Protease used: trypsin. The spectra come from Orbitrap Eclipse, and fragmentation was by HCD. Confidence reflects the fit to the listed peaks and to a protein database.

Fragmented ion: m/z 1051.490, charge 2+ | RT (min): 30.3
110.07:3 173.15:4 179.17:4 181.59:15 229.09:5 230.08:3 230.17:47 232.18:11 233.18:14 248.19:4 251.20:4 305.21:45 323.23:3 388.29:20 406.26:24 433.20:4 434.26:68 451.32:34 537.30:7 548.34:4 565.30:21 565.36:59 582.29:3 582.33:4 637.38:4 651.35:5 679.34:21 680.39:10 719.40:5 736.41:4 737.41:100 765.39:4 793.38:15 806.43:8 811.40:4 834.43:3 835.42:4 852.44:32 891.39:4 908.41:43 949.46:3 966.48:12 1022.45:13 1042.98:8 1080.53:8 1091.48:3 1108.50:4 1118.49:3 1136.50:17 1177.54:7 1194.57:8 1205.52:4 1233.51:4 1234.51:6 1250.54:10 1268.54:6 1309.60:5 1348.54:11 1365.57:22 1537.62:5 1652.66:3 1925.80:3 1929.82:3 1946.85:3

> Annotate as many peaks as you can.
451.32: y_1 +K[+304.2071]
565.36: y_2 +N
680.39: y_3 +D
737.41: y_4 +G
852.44: y_5 +N[+0.9840]
966.48: y_6 +N
1080.53: y_7 +N
1194.57: y_8 +N
1309.60: y_9 +D
434.26: b_1 +[+304.2071]-E
565.30: b_2 +M
679.34: b_3 +N
793.38: b_4 +N
908.41: b_5 +D
1022.45: b_6 +N
1136.50: b_7 +N
1250.54: b_8 +N
1365.57: b_9 +N[+0.9840]
1537.62: b_11 +GD
548.34: y_2-NH3
719.40: y_4-H2O
834.43: y_5-H2O
835.42: y_5-NH3
949.46: y_6-NH3
1177.54: y_8-NH3
891.39: b_5-NH3
1118.49: b_7-H2O
1233.51: b_8-NH3
1348.54: b_9-NH3
406.26: a_1
537.30: a_2
651.35: a_3
765.39: a_4
1108.50: a_7
1042.98: precursor-NH3++
229.09: int. NN
230.08: int. ND
305.21: whole tag

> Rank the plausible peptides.
[+304.2071]-EMNNDNNNN[+0.9840]GDNK[+304.2071]
Confidence: 0.99